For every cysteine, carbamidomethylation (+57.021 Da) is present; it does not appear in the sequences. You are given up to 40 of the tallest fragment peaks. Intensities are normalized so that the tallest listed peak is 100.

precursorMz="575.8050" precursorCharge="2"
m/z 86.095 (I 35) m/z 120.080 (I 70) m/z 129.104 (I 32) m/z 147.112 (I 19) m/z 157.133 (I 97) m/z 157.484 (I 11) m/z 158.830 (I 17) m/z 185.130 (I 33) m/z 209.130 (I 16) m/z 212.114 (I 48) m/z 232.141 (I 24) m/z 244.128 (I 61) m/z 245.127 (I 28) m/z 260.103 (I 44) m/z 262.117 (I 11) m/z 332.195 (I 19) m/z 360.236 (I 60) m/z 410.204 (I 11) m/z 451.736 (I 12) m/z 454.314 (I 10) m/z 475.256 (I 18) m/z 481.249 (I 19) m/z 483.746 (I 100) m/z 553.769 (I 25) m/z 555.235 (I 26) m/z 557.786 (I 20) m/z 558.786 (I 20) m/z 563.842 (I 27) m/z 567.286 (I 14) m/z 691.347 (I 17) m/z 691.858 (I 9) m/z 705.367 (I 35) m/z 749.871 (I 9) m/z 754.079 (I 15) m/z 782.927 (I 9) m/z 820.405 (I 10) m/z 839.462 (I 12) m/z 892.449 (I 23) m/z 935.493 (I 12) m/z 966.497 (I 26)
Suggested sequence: ALFNMVDGRK
Estimated confidence: 99%
Chemical formula: C50H83N15O14S | Matched intensity: 50% | Cleavages seen: 6 of 9 | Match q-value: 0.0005 | Protein: 5'-nucleotidase, cytosolic IB (NT5C1B, F7AJ59) | Taxon: Equus caballus
Labelled peaks:
86.095: immonium L/I
120.080: immonium F
147.112: y1
157.133: a2
185.130: b2
262.117: int FN
332.195: b3
360.236: y3
410.204: y7^2
475.256: y4
483.746: y8^2
567.286: parent-17^2
705.367: y6
966.497: y8

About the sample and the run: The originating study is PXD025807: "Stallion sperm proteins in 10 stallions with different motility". The biological material was derived from Equus caballus. Conditions of this sample: material: spermatozoa; method: reversed-phase UHPLC, positive ESI, Q-TOF, auto MS/MS, label-free. Proteins were cut into peptides with trypsin. Fragmentation was carried out by CID.